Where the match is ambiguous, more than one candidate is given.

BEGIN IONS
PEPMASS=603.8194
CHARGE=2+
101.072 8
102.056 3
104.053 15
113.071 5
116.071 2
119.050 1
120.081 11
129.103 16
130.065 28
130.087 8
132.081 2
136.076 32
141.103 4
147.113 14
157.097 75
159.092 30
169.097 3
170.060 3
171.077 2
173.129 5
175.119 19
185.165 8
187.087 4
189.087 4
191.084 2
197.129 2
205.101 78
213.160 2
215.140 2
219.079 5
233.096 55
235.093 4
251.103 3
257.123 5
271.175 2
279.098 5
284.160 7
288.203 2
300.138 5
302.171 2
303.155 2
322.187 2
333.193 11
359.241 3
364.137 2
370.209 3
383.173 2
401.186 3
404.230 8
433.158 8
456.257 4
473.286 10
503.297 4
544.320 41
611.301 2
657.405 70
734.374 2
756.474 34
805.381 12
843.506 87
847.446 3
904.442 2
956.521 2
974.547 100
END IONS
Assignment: TMMSVLANALR [near certain, 99%]
Modified residues: none; Elemental formula: C50H91N15O15S2; Precursor mass error: -1.5 ppm; Matched intensity: 62%; Cleavages seen: 9 of 10; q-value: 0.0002; Source protein: 40S ribosomal protein S15a, putative (Tb03.26J7.620, Q580K6); Residues: 2-12; Protein's organism: Trypanosoma brucei; Neutral mass: 1205.624 Da; Stretches of unproven order: T1-M2
Fragment assignments:
104.053	immonium M
175.119	y1+
185.165	internal-VL-CO
191.084	internal-MS-CO
205.101	a2+
213.160	internal-VL
219.079	internal-MS
233.096	b2+
257.123	internal-ANA
271.175	y2-NH3+
288.203	y2+
359.241	y3+
364.137	b3+
370.209	internal-LANA
433.158	b4-H2O+
456.257	y4-NH3+
473.286	y4+
544.320	y5+
657.405	y6+
756.474	y7+
843.506	y8+
974.547	y9+

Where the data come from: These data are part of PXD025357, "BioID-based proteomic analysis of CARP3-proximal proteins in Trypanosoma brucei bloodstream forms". Sample species: Trypanosoma brucei. Conditions of this sample: material: cells; time: bloodstream form. Proteins were proteolysed with trypsin. The spectra were recorded on Q Exactive. The software merged each recognised isotope cluster into one peak at charge 1.